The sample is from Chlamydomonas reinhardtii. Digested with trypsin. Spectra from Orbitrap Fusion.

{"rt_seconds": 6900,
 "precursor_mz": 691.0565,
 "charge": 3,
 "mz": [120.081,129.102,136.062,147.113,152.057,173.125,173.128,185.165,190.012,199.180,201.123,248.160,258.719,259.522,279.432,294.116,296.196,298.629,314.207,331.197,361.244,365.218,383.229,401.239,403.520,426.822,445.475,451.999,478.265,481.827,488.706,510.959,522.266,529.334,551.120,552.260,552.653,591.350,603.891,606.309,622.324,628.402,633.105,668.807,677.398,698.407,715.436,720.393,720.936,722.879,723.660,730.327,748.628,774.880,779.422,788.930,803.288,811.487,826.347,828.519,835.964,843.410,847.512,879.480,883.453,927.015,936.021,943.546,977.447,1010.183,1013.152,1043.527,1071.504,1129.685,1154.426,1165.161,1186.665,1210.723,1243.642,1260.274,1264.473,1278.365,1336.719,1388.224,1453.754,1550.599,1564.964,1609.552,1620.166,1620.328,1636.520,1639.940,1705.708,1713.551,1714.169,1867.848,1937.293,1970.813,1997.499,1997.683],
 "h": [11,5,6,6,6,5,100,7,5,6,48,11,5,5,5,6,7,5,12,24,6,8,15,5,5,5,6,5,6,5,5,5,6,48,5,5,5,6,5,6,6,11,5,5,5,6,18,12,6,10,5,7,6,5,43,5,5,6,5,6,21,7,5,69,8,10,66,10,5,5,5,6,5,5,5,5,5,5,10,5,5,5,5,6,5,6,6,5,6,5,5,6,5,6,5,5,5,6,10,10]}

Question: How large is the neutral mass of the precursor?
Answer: The neutral mass is 2070.148 Da, from (m/z − 1.00728) × 3.

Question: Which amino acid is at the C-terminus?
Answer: Lysine, symbol K.

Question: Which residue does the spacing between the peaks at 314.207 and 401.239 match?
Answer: The spacing of 87.032 matches serine (S), whose residue mass is 87.032.

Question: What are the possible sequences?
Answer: SLLSILEEDKDLSVPALTK
Certainty: 0.99
Competing matches: nothing close

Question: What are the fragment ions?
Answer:
- y1-H2O+, 129.102
- y1+, 147.113
- a2+, 173.128
- b2+, 201.123
- y2+, 248.160
- b3-H2O+, 296.196
- b3+, 314.207
- y3+, 361.244
- b4-H2O+, 383.229
- b4+, 401.239
- y5+, 529.334
- b11++, 622.324
- y6+, 628.402
- y7-NH3+, 698.407
- y7+, 715.436
- y13++, 722.879
- y14++, 779.422
- y8-NH3+, 811.487
- y8+, 828.519
- y15++, 835.964
- y16++, 879.480
- y17-H2O++, 927.015
- y17++, 936.021
- y9+, 943.546
- y11+, 1186.665
- b11+, 1243.642

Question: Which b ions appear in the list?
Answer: b2, b3, b4 and b11.

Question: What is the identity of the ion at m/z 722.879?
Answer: Ion y13++ is the peak at m/z 722.879: the last 13 residues (EEDKDLSVPALTK), charge 2+.